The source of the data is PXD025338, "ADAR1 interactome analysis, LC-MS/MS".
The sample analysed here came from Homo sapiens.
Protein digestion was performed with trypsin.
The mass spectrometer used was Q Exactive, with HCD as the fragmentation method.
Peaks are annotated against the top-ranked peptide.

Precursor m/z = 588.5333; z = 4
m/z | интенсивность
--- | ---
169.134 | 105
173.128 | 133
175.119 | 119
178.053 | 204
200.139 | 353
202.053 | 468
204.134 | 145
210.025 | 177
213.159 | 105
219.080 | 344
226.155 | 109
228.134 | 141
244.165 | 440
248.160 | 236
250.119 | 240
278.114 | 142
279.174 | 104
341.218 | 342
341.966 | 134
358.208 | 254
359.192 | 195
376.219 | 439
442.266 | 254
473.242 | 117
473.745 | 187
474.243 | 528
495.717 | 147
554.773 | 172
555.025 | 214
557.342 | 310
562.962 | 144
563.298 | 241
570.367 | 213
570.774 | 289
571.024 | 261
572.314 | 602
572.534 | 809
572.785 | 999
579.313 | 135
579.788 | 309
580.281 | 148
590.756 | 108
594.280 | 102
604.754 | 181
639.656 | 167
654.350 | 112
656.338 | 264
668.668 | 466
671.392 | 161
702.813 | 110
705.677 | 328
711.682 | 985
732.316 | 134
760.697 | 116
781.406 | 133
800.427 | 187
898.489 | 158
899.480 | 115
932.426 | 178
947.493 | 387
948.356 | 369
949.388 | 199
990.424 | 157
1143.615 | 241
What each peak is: [(204.134, "y2 +GK"), (557.342, "y5 +PKQ"), (279.174, "y5++"), (671.392, "y6 +N"), (800.427, "y7 +E"), (947.493, "y8 +F"), (1143.615, "y10 +PV"), (572.314, "y10++"), (562.962, "y14+++"), (639.656, "y16+++ +TE"), (668.668, "y17+++ +S"), (711.682, "y18+++ +E"), (760.697, "y19+++ +M(+15.99)"), (570.774, "y19++++"), (219.080, "b2 +AM(+15.99)"), (604.754, "b10++"), (702.813, "b12++ +PV"), (654.350, "y6-NH3"), (572.534, "precursor-CH4SO++++"), (473.242, "internal PVFE"), (563.298, "y14+++ iso1"), (571.024, "y19++++ iso1"), (572.785, "precursor-CH4SO++++ iso1")]
What it could be:
1) AM(+15.99)ESTESRHYPVFENPKQGK, probability 0.99
Modifications: oxidation on M2; Molecular formula: C101H155N29O34S; Intensity explained: 46%; Backbone bonds with an ion: 11 of 19; Taxon: Homo sapiens; Precursor neutral mass: 2350.104 Da; Order taken from the database: T5-E6, S7-Y10, P11-V12, P16-Q18, G19-K20